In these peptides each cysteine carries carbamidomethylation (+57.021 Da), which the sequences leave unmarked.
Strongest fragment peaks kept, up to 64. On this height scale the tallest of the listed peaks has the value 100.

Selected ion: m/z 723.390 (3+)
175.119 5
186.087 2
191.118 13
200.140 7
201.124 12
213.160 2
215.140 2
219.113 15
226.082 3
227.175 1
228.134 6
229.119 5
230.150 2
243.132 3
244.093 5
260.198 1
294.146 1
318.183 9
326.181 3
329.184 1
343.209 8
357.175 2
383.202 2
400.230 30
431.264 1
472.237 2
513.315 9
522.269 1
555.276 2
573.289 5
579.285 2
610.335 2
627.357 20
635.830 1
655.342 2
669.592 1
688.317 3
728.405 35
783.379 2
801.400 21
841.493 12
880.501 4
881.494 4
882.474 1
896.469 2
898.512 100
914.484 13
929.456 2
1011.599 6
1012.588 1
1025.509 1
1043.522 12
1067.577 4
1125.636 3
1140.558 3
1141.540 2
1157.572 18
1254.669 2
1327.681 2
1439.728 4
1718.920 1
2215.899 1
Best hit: DLTKDDILENIGLTNLGPAR
Est. probability: 0.99
Molecular formula: C93H158N26O33
Calculated monoisotopic mass: 2167.1485 Da
Organism: Nitrososphaera viennensis
Measured neutral mass: 2167.148 Da
Order taken from the database: D1-L2, T3-D5, P18-A19
Peaks accounted for: y1 at 175.119, y3 at 343.209, y4 at 400.230, y5 at 513.315, y6 at 627.357, y7 at 728.405, y8 at 841.493, y9 at 898.512, y10 at 1011.599, y11 at 1125.636, b2 at 229.119, b5 at 573.289, b6 at 688.317, b7 at 801.400, b8 at 914.484, b9 at 1043.522, b9++ at 522.269, b10 at 1157.572, b10++ at 579.285, b11++ at 635.830, b12 at 1327.681, y3-NH3 at 326.181, y4-NH3 at 383.202, y6-NH3 at 610.335, y9-H2O at 880.501, b5-H2O at 555.276, b8-H2O at 896.469, b9-H2O at 1025.509, b12-H2O++ at 655.342, a2 at 201.124, internal NI-CO at 200.140, internal LT at 215.140, internal EN-H2O at 226.082, internal IL at 227.175, internal NI at 228.134, internal TK at 230.150, internal LE at 243.132, internal EN at 244.093, internal LTN at 329.184, internal LEN at 357.175

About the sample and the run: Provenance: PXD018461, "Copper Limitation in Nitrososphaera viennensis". The biological material was derived from Nitrososphaera viennensis EN76. Digestion enzyme: trypsin. Analysis was carried out on Q Exactive Plus. Where isotope peaks gave a fragment's charge, it was converted to its singly charged m/z.